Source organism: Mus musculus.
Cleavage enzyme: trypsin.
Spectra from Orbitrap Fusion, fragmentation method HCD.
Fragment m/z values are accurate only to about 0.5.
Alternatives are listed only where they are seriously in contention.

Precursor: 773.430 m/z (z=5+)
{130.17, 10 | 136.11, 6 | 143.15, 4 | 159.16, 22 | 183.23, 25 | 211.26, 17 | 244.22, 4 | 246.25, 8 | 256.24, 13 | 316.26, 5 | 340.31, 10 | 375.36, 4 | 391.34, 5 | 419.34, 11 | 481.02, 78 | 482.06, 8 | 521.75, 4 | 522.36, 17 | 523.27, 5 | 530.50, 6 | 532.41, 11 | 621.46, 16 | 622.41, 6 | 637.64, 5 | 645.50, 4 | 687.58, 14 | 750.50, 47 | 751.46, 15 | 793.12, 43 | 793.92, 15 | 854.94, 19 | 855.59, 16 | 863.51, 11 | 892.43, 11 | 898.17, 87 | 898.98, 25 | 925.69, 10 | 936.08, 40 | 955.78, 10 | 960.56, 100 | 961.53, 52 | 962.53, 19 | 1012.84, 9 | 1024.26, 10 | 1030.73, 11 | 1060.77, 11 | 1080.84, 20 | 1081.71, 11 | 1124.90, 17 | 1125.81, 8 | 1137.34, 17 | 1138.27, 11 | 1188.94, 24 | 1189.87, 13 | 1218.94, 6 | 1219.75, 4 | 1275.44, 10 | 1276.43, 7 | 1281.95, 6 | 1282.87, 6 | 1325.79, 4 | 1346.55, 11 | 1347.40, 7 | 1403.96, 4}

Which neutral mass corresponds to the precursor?
Neutral mass = 5 × (m/z − 1.00728) = 3862.114 Da.

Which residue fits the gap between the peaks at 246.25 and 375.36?
Subtraction gives 129.11, which matches the residue mass of glutamate (E) (129.04).

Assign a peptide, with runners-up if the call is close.
AALYIIGDKAQLKGVRPDPLQQWELVPIEVFEAR (0.99)

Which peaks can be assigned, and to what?
y8: 960.56
b17++: 898.17
y8++: 481.02
y8 isotope: 961.53
y6: 750.50
b22+++: 793.12
b22++: 1188.94
imm(W): 159.16
b23+++: 854.94
y4: 522.36
b21++: 1124.90
y5: 621.46
y6 isotope: 751.46
b3: 256.24
b4: 419.34
y7: 863.51
b5: 532.41
b24++: 1346.55
b20++: 1060.77
b18++: 955.78
y2: 246.25
y5 isotope: 622.41
imm(Y): 136.11
b23++: 1281.95
y9++: 530.50
a4: 391.34
y4 isotope: 523.27
b18+++: 637.64
y3: 375.36
b6: 645.50
b2: 143.15

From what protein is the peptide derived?
Myotubularin-related protein 5 (Sbf1, Q6ZPE2), residues 1324 to 1357.